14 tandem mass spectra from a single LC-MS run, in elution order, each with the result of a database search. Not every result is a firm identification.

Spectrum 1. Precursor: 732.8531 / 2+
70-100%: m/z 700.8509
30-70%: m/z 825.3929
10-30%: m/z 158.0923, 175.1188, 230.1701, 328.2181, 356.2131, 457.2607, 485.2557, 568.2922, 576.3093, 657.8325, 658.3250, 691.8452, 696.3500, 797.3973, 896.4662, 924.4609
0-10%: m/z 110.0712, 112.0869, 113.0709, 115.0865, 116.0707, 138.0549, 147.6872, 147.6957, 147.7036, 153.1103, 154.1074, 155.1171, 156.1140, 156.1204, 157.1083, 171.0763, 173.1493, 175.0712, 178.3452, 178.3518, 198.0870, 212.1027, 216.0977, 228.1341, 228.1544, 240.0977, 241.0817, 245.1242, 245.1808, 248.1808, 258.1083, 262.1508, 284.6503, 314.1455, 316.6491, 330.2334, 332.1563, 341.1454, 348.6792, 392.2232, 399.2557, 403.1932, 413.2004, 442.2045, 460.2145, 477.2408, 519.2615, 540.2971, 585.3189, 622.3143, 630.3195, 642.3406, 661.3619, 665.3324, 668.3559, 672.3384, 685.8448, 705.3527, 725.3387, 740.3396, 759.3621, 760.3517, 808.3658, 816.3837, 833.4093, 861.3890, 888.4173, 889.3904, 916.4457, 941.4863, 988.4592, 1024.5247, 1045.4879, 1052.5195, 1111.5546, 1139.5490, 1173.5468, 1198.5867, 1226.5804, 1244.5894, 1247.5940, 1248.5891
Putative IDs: not identified
Precursor neutral mass: 1463.692 Da

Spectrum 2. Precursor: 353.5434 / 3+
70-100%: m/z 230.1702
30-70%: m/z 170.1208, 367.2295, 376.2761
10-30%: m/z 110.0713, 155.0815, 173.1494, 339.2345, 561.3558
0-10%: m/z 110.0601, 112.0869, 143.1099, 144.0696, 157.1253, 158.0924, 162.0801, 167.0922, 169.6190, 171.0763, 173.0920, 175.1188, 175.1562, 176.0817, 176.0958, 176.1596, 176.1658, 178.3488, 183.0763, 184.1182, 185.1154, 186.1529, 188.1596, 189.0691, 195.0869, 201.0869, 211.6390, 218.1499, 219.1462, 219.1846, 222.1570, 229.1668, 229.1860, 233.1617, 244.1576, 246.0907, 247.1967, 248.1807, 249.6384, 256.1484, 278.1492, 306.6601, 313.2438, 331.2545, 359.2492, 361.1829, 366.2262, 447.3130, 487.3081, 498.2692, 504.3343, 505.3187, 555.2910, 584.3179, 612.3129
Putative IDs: no peptide assigned
Precursor neutral mass: 1057.608 Da

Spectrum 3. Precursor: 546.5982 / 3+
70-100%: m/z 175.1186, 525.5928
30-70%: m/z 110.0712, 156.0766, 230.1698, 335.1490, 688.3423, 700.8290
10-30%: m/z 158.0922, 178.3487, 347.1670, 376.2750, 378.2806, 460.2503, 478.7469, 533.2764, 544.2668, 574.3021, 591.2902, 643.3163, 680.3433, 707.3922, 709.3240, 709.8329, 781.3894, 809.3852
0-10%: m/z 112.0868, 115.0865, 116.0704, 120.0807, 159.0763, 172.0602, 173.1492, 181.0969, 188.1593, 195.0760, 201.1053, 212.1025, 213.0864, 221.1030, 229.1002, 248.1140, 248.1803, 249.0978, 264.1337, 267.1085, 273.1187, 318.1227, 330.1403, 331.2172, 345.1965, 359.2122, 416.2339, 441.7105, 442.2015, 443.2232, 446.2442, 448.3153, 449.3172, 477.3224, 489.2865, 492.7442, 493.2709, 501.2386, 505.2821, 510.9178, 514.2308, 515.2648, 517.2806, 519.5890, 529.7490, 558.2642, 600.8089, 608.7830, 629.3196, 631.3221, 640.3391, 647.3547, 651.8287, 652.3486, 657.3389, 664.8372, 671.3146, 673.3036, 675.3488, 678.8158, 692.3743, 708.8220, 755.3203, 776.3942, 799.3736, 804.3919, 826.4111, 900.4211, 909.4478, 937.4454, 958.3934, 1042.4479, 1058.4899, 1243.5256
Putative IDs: unidentified
Precursor neutral mass: 1636.773 Da

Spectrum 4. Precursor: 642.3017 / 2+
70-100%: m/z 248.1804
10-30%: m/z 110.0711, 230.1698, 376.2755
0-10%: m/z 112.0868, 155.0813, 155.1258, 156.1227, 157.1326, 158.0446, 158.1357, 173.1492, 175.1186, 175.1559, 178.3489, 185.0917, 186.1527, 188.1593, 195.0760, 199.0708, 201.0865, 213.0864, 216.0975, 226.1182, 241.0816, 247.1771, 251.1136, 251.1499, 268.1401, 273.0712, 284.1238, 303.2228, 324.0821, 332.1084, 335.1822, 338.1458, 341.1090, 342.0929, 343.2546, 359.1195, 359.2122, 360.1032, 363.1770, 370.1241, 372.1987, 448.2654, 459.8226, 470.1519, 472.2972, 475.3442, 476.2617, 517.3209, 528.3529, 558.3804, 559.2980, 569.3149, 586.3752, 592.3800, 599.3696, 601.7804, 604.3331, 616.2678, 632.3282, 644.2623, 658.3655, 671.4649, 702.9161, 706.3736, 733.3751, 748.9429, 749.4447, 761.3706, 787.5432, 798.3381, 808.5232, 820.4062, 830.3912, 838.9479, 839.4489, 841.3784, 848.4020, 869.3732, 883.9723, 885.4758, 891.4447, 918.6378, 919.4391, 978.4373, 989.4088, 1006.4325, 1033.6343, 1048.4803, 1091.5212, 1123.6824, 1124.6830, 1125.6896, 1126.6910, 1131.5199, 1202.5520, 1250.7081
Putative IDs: unidentified
Precursor neutral mass: 1282.589 Da

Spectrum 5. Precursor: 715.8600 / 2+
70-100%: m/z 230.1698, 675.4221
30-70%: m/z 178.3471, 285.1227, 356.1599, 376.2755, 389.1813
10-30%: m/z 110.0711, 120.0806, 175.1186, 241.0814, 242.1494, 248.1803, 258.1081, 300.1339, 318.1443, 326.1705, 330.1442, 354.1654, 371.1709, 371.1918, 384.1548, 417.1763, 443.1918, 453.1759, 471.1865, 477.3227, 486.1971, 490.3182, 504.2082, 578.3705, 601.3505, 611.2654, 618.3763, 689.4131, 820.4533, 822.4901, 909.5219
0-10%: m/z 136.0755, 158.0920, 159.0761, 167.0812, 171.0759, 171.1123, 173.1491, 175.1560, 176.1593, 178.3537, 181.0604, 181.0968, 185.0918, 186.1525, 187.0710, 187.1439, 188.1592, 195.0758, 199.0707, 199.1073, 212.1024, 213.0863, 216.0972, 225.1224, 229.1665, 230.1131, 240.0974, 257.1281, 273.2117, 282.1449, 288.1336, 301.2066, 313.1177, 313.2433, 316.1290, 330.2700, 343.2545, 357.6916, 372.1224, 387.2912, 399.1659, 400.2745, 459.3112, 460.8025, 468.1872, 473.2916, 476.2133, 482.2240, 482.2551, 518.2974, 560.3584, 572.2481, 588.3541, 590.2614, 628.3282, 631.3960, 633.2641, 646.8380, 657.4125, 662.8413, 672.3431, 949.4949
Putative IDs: no confident match
Precursor neutral mass: 1429.705 Da

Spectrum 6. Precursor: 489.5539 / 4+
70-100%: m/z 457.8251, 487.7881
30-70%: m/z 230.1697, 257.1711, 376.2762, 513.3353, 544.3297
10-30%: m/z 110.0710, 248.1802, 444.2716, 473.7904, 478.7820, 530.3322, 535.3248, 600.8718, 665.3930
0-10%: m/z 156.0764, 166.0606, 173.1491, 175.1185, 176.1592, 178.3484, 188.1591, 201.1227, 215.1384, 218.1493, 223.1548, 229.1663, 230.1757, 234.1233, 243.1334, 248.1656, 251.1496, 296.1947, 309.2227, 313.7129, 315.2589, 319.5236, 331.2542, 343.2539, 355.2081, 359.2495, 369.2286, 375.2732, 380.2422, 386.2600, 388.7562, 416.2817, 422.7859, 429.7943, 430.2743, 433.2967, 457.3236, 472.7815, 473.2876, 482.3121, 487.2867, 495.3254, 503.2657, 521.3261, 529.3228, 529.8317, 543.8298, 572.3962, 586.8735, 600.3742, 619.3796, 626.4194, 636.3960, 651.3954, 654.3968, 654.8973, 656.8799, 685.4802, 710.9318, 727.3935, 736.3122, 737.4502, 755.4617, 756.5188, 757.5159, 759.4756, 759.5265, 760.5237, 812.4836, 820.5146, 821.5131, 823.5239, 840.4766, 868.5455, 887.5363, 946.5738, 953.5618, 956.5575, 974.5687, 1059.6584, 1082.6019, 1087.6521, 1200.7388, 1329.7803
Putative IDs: unidentified
Precursor neutral mass: 1954.186 Da

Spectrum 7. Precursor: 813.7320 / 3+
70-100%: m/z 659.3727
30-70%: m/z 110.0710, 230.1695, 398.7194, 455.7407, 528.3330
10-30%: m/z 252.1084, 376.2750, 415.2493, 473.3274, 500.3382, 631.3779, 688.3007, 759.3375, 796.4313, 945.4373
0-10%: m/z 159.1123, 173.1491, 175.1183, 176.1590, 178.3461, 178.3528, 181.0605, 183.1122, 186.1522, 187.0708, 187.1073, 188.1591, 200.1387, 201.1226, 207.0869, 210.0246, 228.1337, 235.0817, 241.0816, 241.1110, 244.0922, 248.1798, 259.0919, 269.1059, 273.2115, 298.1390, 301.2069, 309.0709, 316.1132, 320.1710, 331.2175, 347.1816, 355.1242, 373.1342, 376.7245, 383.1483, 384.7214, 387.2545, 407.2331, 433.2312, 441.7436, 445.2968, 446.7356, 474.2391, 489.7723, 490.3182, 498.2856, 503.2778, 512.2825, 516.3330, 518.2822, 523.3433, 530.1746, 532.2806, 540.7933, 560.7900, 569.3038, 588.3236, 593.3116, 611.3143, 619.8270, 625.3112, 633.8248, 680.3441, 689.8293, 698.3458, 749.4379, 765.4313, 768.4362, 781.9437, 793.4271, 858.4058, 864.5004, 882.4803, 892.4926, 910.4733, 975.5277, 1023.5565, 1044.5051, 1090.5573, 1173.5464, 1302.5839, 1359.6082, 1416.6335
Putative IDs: no confident match
Precursor neutral mass: 2438.174 Da

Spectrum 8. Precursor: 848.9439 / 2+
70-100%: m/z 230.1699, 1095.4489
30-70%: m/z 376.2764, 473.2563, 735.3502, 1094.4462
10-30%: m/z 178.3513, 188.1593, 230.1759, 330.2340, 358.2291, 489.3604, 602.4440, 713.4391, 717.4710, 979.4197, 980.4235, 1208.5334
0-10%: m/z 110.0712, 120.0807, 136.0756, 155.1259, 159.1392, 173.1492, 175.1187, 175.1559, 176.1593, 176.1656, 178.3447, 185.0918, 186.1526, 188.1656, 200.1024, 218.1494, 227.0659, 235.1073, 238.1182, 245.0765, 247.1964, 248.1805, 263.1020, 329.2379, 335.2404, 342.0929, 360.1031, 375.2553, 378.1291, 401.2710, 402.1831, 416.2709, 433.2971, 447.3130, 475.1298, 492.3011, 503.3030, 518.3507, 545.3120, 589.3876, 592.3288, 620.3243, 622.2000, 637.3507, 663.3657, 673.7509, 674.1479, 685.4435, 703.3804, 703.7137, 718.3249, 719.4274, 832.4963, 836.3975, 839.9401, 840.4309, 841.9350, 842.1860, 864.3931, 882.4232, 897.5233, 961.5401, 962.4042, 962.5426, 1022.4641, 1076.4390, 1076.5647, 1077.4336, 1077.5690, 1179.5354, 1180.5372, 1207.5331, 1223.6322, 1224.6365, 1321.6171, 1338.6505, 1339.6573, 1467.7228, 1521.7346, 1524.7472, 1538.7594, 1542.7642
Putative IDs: {"[TMT6plex]-QDFDEDDILK[TMT6plex] at M+1": 0.90}
Mods: a TMT 6/10/11-plex tag on the N-terminus and a TMT 6/10/11-plex tag on K10; Molecular formula: C69[13C]8H120N14[15N]2O26; Bonds covered: 9 of 9; Precursor neutral mass: 1695.873 Da (M+1 peak); Stretches of unproven order: none
Fragment annotation: 230.1699 is whole tag, 1095.4489 is b7 iso1, 473.2563 is b2, 376.2764 is y1, 1094.4462 is b7, 735.3502 is b4, 358.2291 is b1, 489.3604 is y2, 980.4235 is b6 iso1, 602.4440 is y3, 330.2340 is a1, 979.4197 is b6, 1208.5334 is b8 iso1, 717.4710 is y4, 1224.6365 is y8 iso1, 620.3243 is b3, 1077.4336 is b7-H2O iso1, 962.5426 is y6 iso1, 961.5401 is y6, 1339.6573 is y9 iso1, 245.0765 is int DE, 864.3931 is b5, 263.1020 is int DF, 1207.5331 is b8, 832.4963 is y5, 120.0807 is imm(F), 360.1031 is int DED, 592.3288 is a3, 378.1291 is int DFD, 235.1073 is int DF-CO, 475.1298 is int DEDD, 1180.5372 is a8 iso1, 342.0929 is int DED-H2O, 1077.5690 is y7 iso1, 1179.5354 is a8, 1223.6322 is y8, 1076.5647 is y7, 836.3975 is a5, 718.3249 is b4-NH3, 1076.4390 is b7-H2O, 227.0659 is int DE-H2O, 839.9401 is parent-NH3^2, 1338.6505 is y9

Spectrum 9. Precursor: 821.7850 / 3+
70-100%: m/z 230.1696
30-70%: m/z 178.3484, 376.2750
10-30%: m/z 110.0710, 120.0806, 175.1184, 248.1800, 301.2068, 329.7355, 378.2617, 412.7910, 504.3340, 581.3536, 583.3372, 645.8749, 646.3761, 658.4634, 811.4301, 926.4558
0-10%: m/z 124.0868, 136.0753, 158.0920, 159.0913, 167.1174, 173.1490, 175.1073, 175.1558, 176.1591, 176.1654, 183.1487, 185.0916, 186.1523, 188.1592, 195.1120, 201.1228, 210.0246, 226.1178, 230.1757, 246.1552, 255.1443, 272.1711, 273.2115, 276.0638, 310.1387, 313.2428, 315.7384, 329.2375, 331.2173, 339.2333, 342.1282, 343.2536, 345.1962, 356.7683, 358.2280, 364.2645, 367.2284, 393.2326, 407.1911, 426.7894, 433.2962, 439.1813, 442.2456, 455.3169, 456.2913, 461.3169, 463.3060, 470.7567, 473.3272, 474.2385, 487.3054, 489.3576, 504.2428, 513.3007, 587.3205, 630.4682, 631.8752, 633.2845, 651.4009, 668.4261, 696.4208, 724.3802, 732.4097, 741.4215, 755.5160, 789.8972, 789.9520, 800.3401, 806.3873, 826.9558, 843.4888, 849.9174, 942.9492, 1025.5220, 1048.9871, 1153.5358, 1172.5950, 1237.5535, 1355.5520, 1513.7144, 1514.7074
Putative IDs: none found
Precursor neutral mass: 2462.333 Da
A peptide near this m/z would explain some peaks: [TMT6plex]-AK[TMT6plex]PPPPDEFVDC[Carbamidomethyl]FQK[TMT6plex], charge 3, m/z 821.45; its peaks: 376.2750 is y1, 504.3340 is y2, 651.4009 is y3, 658.4634 is b2, 755.5160 is b3, 811.4301 is y4, 926.4558 is y5, 1025.5220 is y6, 1172.5950 is y7, 1513.7144 is y10

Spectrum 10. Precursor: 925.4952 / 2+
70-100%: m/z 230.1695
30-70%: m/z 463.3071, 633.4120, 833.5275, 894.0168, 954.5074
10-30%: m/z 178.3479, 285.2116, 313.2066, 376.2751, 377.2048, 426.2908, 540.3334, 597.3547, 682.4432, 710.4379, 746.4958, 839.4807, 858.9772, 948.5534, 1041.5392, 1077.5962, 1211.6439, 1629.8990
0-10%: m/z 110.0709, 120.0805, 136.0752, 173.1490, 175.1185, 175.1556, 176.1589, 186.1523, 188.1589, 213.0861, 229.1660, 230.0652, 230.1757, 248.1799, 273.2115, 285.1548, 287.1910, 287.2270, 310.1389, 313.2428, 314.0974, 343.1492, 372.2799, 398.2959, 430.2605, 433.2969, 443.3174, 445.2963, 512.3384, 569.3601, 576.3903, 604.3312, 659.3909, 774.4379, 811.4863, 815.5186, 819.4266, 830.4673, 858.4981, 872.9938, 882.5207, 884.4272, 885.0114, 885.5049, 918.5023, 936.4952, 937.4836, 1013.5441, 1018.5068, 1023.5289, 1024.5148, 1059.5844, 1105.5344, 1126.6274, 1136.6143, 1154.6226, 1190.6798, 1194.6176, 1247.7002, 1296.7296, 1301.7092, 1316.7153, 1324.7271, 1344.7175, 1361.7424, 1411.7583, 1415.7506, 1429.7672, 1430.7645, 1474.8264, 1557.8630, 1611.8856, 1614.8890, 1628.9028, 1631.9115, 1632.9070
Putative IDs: not identified
Precursor neutral mass: 1848.976 Da

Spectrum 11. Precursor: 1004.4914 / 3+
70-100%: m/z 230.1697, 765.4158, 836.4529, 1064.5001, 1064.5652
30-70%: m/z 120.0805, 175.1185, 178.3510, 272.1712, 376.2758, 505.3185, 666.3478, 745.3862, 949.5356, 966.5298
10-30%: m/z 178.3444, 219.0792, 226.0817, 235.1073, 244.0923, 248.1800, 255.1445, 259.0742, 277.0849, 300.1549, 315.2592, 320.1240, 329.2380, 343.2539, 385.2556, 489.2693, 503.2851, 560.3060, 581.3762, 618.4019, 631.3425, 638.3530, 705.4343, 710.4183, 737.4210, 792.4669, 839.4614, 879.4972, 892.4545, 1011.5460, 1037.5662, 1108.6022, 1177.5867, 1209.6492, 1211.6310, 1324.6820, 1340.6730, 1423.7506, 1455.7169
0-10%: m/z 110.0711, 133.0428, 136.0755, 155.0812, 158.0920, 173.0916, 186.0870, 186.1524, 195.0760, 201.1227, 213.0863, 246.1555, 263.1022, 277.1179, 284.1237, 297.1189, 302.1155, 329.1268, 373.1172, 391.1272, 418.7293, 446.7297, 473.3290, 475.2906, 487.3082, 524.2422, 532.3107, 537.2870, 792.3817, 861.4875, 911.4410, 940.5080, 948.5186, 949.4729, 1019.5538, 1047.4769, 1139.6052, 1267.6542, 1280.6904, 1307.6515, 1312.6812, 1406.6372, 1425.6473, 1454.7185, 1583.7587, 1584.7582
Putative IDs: unidentified
Precursor neutral mass: 3010.452 Da

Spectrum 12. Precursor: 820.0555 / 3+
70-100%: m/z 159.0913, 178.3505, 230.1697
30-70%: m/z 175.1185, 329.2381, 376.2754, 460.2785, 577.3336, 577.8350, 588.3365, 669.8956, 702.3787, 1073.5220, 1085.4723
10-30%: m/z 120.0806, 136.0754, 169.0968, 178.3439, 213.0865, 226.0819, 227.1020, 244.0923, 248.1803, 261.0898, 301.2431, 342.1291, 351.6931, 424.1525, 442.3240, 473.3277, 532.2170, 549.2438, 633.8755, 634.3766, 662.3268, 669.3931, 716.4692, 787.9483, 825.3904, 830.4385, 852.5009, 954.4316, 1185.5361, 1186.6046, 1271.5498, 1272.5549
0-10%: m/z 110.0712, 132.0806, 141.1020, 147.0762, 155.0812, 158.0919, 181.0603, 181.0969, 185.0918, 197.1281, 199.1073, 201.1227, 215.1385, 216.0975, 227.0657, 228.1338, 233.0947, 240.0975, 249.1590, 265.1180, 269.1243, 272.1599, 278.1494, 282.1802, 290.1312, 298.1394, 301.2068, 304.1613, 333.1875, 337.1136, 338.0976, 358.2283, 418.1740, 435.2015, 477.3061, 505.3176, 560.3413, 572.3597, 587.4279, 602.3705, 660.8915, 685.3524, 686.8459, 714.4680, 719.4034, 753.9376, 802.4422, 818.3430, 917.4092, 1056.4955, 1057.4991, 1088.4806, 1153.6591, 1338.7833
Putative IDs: unidentified
Precursor neutral mass: 2457.145 Da

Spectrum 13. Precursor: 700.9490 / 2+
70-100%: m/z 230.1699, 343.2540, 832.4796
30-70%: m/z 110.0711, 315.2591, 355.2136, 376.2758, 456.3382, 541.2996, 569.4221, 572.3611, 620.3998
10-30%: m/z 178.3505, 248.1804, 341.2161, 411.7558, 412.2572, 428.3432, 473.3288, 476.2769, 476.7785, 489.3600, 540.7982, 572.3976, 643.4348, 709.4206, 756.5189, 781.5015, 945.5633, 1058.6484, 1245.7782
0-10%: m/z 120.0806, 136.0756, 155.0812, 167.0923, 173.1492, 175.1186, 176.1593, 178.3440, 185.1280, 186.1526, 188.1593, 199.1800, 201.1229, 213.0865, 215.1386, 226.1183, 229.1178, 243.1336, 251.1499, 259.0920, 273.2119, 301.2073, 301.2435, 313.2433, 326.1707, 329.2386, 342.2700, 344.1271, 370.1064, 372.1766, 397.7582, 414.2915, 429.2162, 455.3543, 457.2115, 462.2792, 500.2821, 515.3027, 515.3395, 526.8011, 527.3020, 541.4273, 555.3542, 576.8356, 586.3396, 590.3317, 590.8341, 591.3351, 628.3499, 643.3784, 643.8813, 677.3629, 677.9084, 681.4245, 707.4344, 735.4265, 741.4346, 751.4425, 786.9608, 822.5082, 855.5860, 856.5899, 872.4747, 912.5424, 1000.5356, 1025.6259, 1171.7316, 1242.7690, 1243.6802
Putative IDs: {"[TMT6plex]-LLLPDLMK[TMT6plex]": 0.20, "[TMT6plex]-LLLDPLMK[TMT6plex]": 0.05}
Precursor neutral mass: 1399.883 Da
Fragment annotation (best match): 230.1699 is whole tag, 832.4796 is y5, 343.2540 is b1, 456.3382 is b2, 376.2758 is y1, 620.3998 is y3, 569.4221 is b3, 315.2591 is a1, 945.5633 is y6, 781.5015 is b5, 428.3432 is a2, 1058.6484 is y7, 541.4273 is a3, 735.4265 is y4, 1025.6259 is b7, 457.2115 is int PDLM, 326.1707 is int LPD
Looks chimeric with: [TMT6plex]-ALTGHLEEVVLAM[Oxidation]LK[TMT6plex], charge 3, m/z 700.08; its peaks: 414.2915 is b2, 489.3600 is y2, 515.3395 is b3, 572.3611 is b4, 707.4344 is y4, 709.4206 is b5, 822.5082 is b6

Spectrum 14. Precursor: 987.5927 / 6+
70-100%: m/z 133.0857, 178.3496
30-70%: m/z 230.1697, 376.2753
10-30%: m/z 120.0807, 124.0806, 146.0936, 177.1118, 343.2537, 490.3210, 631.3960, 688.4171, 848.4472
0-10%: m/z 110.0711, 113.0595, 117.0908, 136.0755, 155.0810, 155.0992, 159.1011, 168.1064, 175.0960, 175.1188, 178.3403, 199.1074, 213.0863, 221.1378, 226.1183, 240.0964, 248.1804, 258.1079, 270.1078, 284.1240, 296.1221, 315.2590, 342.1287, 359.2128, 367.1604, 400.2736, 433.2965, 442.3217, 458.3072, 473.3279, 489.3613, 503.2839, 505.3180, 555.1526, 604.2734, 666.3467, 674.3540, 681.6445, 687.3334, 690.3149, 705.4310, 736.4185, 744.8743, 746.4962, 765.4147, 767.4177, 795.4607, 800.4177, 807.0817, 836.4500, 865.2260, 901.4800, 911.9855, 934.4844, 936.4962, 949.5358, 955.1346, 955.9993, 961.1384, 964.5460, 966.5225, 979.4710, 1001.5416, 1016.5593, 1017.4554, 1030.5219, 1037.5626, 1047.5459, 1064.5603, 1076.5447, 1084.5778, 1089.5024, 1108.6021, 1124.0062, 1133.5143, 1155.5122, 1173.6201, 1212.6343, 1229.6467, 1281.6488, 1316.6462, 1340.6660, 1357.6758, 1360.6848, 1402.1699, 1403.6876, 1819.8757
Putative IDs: none found
Precursor neutral mass: 5919.513 Da

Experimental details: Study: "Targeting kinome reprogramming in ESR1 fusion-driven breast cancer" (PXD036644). Species listed for the study: Homo sapiens and Mus musculus. Proteolytic enzyme: trypsin. Data were collected with HCD fragmentation on LTQ Orbitrap.